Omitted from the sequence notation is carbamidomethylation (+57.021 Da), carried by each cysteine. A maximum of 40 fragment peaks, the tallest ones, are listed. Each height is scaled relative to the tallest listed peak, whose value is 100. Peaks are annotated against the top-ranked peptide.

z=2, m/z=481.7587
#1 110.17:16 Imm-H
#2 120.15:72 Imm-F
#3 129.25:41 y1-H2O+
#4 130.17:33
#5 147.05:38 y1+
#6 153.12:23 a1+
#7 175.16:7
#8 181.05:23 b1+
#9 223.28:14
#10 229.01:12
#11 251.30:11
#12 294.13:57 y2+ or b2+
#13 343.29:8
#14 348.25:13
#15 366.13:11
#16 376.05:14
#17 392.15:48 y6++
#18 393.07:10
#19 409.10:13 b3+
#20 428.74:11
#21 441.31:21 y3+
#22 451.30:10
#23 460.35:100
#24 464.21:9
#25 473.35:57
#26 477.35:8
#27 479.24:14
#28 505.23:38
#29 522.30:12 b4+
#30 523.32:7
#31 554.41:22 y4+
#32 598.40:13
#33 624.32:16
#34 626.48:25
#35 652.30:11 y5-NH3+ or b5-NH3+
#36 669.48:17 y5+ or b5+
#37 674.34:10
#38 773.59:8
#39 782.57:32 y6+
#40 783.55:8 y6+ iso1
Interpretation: [Carbamyl]-HLDLFFK (fairly high)
Mods: carbamylation on the N-terminus
Calculated mass: 961.5022 Da
Precursor error: +0.7 ppm
Matched intensity: 50%
Backbone bonds with an ion: 4 of 6
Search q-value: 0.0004
Observed mass: 961.503 Da
Residues whose order the peaks leave open: L2-D3

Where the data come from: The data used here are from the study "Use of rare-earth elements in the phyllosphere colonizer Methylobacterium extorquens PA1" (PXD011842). The sample originates from Methylorubrum extorquens PA1. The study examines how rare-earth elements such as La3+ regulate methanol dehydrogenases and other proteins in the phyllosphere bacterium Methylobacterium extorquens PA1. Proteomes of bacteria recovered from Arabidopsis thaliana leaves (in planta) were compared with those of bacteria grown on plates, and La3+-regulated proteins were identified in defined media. Sample details: strain: PA1; material: bacterial cells. Digest: trypsin. Recorded with HCD fragmentation (instrument: Orbitrap Fusion). Fragment m/z values are accurate only to about 0.5.